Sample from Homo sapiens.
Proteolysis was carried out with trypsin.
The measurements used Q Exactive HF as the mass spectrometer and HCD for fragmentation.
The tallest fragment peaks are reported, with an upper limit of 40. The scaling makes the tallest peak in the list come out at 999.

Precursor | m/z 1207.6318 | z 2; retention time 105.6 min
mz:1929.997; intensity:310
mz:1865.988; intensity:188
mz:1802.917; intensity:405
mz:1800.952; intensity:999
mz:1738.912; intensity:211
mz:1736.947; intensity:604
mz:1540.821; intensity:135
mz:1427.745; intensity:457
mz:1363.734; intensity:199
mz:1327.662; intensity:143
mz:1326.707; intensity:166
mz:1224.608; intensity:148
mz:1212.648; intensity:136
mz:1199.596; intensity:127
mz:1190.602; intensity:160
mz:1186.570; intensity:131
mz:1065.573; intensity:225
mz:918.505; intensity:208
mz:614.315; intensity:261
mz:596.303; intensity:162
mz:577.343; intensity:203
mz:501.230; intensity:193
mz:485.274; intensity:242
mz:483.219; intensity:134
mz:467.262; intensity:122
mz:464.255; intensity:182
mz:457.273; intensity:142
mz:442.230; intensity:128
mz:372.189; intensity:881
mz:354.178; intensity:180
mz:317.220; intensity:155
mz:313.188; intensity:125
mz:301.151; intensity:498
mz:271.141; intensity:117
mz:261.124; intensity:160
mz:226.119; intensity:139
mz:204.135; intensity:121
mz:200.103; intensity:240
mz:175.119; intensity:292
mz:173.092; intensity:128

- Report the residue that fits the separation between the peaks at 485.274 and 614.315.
  Taking the difference yields 129.041, in agreement with glutamate (E), residue mass 129.043.

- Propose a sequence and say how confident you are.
  TAQAIEPYITNFFNQVLM[Oxidation]LGK 0.99

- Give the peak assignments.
  173.09  b2
200.10  internal AQ
204.14  y2
261.12  internal PY
271.14  internal AQA
301.15  b3
313.19  internal QAI
317.22  y3
354.18  b4-H2O
372.19  b4
442.23  internal QAIE
464.26  y4
467.26  b5-H2O
485.27  b5
577.34  y5
596.30  b6-H2O
614.32  b6
918.51  y8
1065.57  y9
1212.65  y10
1326.71  y11
1363.73  y12-CH4SO
1427.75  y12
1540.82  y13
1736.95  y15-CH4SO
1800.95  y15
1865.99  y16-CH4SO
1930.00  y16

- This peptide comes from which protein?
  Sister chromatid cohesion protein PDS5 homolog B (PDS5B, Q9NTI5), residues 225 to 245.

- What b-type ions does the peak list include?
  b2, b3, b4, b5 and b6.

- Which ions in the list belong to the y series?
  y2, y3, y4, y5, y8, y9, y10, y11, y12, y13, y15 and y16.